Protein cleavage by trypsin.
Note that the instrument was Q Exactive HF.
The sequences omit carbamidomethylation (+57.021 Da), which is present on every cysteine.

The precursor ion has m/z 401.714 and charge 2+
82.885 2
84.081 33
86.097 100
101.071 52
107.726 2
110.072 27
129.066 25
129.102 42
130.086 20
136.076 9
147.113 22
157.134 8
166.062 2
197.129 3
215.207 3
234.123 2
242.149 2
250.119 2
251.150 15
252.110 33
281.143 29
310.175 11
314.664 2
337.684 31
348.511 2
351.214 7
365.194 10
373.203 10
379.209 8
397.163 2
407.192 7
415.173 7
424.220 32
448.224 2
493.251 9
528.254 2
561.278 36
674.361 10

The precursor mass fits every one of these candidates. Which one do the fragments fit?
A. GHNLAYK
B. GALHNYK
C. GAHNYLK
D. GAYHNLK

Candidate B, GALHNYK. A count of matched b and y ions gives 4 for A, 12 for B, 5 for C and 5 for D.

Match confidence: 99%
Fragment matches:
147.113,y1+
310.175,y2+
424.220,y3+
561.278,y4+
281.143,y4++
674.361,y5+
337.684,y5++
373.203,y6++
129.066,b2+
242.149,b3+
379.209,b4+
493.251,b5+
129.102,y1-H2O+
130.086,y1-NH3+
407.192,y3-NH3+
101.071,a2+
351.214,a4+
251.150,LH internal
252.110,HN internal
365.194,LHN internal
415.173,HNY internal
528.254,LHNY internal
84.081,imm K-NH3
86.097,imm L/I
110.072,imm H
136.076,imm Y